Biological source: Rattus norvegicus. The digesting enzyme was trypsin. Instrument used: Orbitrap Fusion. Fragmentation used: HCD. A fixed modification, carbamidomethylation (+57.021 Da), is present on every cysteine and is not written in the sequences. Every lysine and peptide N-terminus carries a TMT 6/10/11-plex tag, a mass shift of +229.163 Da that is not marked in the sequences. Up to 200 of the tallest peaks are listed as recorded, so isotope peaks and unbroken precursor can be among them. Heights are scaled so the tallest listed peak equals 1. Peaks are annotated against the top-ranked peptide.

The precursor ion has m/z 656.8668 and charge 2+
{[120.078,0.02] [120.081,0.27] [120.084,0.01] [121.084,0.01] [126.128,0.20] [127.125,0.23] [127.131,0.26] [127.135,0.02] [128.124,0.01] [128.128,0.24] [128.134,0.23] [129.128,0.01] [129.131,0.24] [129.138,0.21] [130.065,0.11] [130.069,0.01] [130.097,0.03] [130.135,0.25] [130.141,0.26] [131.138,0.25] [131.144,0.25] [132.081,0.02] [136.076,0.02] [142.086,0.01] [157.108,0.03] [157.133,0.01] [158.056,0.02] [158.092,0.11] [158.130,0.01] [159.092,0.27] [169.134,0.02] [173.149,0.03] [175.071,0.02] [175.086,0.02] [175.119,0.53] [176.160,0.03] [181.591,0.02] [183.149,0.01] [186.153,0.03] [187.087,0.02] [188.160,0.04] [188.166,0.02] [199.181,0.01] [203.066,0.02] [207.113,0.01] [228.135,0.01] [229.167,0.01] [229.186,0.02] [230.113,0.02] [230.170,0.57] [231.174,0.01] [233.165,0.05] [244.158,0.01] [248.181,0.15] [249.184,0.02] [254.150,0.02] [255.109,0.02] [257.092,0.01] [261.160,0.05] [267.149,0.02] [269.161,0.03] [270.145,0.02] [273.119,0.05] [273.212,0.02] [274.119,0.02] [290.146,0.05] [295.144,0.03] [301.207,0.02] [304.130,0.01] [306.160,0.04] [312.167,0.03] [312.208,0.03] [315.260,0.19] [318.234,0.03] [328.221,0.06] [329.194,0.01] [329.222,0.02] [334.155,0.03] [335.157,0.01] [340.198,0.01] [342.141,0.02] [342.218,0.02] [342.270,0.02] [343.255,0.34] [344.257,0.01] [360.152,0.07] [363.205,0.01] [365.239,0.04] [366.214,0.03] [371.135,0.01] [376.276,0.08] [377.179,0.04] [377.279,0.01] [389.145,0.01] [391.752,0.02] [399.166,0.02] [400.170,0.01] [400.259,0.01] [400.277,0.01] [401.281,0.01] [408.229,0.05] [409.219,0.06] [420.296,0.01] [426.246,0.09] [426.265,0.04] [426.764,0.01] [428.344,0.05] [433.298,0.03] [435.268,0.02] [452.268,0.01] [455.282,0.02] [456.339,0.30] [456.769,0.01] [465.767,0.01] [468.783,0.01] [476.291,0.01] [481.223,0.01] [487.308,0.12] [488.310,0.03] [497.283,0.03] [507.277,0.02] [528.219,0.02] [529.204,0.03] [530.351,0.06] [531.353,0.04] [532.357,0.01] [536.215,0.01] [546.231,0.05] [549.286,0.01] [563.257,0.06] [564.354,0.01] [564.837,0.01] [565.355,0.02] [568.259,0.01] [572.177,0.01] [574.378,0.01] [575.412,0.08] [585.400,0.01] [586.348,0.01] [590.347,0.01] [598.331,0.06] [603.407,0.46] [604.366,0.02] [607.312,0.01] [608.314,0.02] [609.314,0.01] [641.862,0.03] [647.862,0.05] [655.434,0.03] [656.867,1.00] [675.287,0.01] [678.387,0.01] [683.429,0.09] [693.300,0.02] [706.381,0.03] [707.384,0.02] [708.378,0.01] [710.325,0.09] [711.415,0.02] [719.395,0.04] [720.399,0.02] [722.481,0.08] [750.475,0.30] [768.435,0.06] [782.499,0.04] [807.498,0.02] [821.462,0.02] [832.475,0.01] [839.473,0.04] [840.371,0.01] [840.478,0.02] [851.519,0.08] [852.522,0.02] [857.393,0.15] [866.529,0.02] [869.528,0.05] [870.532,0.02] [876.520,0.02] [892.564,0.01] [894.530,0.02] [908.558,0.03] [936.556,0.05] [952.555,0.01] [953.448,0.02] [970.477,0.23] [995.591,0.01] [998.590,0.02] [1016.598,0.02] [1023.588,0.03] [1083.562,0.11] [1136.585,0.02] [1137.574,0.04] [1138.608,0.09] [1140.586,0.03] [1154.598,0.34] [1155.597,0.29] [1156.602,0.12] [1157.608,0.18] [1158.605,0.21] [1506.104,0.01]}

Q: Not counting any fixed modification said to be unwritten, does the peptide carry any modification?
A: No, none to report.

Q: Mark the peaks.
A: y1 = 175.119 | y2 = 290.146 | y3 = 377.179 | y4 = 563.257 | y5 = 710.325 | y6 = 857.393 | y7 = 970.477 | b1 = 343.255 | b2 = 456.339 | b3 = 603.407 | b4 = 750.475 | b5 = 936.556 | b6 = 1023.588 | b7 = 1138.608 | y1-H2O = 157.108 | y1-NH3 = 158.092 | y2-NH3 = 273.119 | y3-NH3 = 360.152 | y4-NH3 = 546.231 | y5-NH3 = 693.300 | y6-NH3 = 840.371 | y7-NH3 = 953.448 | b3-H2O = 585.400 | a1 = 315.260 | a2 = 428.344 | a3 = 575.412 | a4 = 722.481 | a5 = 908.558 | a6 = 995.591 | parent-H2O++ = 647.862 | parent++ = 656.867 | SD-CO internal = 175.071 | SD internal = 203.066 | LF-CO internal = 233.165 | LF internal = 261.160 | FF-CO internal = 267.149 | WS internal = 274.119 | FF internal = 295.144 | FW-CO internal = 306.160 | FW internal = 334.155 | WSD-H2O internal = 371.135 | WSD internal = 389.145 | LFF internal = 408.229 | FFW internal = 481.223 | FWSD internal = 536.215 | FFWS internal = 568.259 | immonium F = 120.081 | immonium W = 159.092 | whole tag = 230.170 | reporter = 126.128 | reporter = 127.125 | reporter = 127.131 | reporter = 127.135 | reporter = 128.124 | reporter = 128.128 | reporter = 128.134 | reporter = 129.128 | reporter = 129.131 | reporter = 129.138 | reporter = 130.135 | reporter = 130.141 | reporter = 131.138 | reporter = 131.144 | immonium F isotope = 121.084 | whole tag isotope = 231.174 | FW internal isotope = 335.157 | b1 isotope = 344.257

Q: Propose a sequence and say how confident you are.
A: LLFFWSDR (99%)

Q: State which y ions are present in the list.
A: y1, y2, y3, y4, y5, y6 and y7.

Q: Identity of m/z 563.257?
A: Identity of m/z 563.257: y4 - the last 4 residues (WSDR), charge 1+.

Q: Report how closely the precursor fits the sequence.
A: Calculated m/z: 656.8662; error: +0.9 ppm.